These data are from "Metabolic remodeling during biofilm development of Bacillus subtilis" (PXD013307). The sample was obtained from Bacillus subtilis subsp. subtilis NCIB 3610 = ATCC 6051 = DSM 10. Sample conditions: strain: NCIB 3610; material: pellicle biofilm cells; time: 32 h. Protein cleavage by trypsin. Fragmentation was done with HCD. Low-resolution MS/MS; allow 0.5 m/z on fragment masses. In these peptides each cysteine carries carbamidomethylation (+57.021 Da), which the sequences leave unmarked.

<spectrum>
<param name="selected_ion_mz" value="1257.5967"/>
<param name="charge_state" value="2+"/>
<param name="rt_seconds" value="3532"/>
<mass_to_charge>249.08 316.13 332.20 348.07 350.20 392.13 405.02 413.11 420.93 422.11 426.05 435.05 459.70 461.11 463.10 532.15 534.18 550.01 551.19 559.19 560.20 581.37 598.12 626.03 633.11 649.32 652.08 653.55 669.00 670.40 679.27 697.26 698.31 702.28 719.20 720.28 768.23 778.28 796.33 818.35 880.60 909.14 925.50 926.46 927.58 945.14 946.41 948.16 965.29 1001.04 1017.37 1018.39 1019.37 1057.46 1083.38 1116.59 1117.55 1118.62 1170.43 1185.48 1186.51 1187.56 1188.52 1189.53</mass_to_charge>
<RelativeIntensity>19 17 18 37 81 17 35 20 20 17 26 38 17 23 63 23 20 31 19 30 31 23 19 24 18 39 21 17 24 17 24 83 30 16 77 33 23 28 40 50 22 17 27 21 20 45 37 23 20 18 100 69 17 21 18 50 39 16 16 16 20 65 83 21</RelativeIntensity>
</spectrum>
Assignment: FSDLYAVEMEAAAVAQVCHQFK
Confidence: 0.99
Runners-up: none
Chemical formula: C112H168N28O34S2
Error: +2.8 ppm
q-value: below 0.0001
Source protein: 5'-methylthioadenosine/S-adenosylhomocysteine nucleosidase (mtnN, O32028)
Protein positions: 166-187
Taxon: Bacillus subtilis
Observed mass: 2513.179 Da
Peak identities:
mz,ion
559.19,y4
719.20,y5
818.35,y6
946.41,y7
1017.37,y8
1116.59,y9
1187.56,y10
945.14,y17²⁺
350.20,b3
463.10,b4
626.03,b5
697.26,b6
796.33,b7
925.50,b8
1185.48,b10
702.28,y5-NH3
1170.43,y10-NH3
332.20,b3-H2O
679.27,b6-H2O
778.28,b7-H2O
598.12,a5
768.23,a7
698.31,b6 isotope
720.28,y5 isotope
1018.39,y8 isotope
1117.55,y9 isotope